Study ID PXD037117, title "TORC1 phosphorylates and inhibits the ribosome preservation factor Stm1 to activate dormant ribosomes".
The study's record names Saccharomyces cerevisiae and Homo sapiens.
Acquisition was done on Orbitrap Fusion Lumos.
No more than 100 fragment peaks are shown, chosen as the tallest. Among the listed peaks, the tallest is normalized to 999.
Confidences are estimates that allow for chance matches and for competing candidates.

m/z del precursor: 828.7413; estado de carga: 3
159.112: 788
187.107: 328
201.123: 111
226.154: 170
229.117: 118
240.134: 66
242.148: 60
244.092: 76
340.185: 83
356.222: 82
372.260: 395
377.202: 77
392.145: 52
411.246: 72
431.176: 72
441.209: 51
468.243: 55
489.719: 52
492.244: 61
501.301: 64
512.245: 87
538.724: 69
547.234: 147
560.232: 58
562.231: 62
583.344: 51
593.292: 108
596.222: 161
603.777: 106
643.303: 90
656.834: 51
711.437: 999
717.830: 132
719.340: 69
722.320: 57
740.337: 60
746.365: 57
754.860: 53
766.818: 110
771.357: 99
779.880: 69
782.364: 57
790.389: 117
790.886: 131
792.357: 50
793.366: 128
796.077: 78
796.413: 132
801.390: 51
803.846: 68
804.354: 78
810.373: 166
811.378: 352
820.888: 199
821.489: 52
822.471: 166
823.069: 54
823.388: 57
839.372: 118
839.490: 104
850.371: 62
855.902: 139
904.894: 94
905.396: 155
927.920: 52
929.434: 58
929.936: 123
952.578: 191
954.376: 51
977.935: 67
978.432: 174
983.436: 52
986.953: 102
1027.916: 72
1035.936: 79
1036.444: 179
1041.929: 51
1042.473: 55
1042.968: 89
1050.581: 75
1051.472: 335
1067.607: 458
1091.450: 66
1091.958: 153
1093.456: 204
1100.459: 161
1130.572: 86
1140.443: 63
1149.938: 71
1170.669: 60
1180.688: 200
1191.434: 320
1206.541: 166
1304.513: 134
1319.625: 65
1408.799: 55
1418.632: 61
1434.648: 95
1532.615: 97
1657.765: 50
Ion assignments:
372.260,y3
501.301,y4
711.437,y6
356.222,y6++
839.490,y7
952.578,y8
1067.607,y9
1180.688,y10
1408.799,y12
492.244,b4
593.292,b5
1191.434,b10
596.222,b10++
1304.513,b11
1532.615,b13
766.818,b13++
242.148,y4-H2O++
821.489,y7-H2O
822.471,y7-NH3
411.246,y7-H2O++
1050.581,y9-NH3
719.340,b7-H3PO4
850.371,b8-H3PO4
978.432,b9-H3PO4
489.719,b9-H3PO4++
1093.456,b10-H3PO4
547.234,b10-H3PO4++
1206.541,b11-H3PO4
603.777,b11-H3PO4++
1319.625,b12-H3PO4
1434.648,b13-H3PO4
717.830,b13-H3PO4++
796.077,p-H3PO4+++
823.069,p-NH3+++
201.123,internal-DL-CO
226.154,internal-PK
229.117,internal-DL
244.092,internal-QD
340.185,internal-PLE
468.243,internal-QPLE
796.413,p-H3PO4+++ iso1
Candidate peptides:
1. KSEFTGS(ph)MQDLLDLQPLEPKK, 85%
2. KSEFT(ph)GSMQDLLDLQPLEPKK, 10%
Same sequence; the site is what is uncertain.
Molecular formula: C106H175N26O38PS
Monoisotopic mass: 2483.2019 Da
Precursor error: +0.1 ppm
Intensity explained: 49%
Bond coverage: 11 of 20